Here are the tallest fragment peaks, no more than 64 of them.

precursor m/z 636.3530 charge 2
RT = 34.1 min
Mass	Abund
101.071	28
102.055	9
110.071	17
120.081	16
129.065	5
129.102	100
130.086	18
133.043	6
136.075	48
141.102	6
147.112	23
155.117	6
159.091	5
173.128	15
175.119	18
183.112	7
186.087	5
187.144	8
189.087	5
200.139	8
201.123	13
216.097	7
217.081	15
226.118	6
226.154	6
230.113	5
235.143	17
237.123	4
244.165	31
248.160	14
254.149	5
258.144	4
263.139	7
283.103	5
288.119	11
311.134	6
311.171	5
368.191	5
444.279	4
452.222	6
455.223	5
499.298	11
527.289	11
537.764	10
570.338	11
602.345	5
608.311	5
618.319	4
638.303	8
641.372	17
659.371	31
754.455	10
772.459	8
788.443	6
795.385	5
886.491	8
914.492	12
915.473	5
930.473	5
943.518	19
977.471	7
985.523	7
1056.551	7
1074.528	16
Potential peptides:
1) LSQGNIGTGSLPK, 0.99
Mods: none
Precursor mass error: +2.6 ppm
Bonds covered: 9 of 12
Measured neutral mass: 1270.691 Da
Order taken from the database: L1-S2, T8-G9, S10-L11
Fragment assignments: 101.071: immonium Q, 129.102: y1-H2O, 130.086: y1-NH3, 147.112: y1, 173.128: a2, 183.112: b2-H2O, 201.123: b2, 216.097: internal-GTG, 226.154: y2-H2O, 244.165: y2, 258.144: internal-GSL, 311.171: b3-H2O, 368.191: b4-H2O, 444.279: y4, 527.289: y11-H2O²⁺, 602.345: y6, 659.371: y7, 772.459: y8, 886.491: y9, 943.518: y10

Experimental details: The sample was obtained from Homo sapiens. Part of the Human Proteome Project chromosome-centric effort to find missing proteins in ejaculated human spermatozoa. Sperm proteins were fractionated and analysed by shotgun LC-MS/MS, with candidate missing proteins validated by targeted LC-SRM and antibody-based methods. The sample: material: ejaculated spermatozoa. Enzymatic digestion was performed using trypsin. Acquired with HCD fragmentation.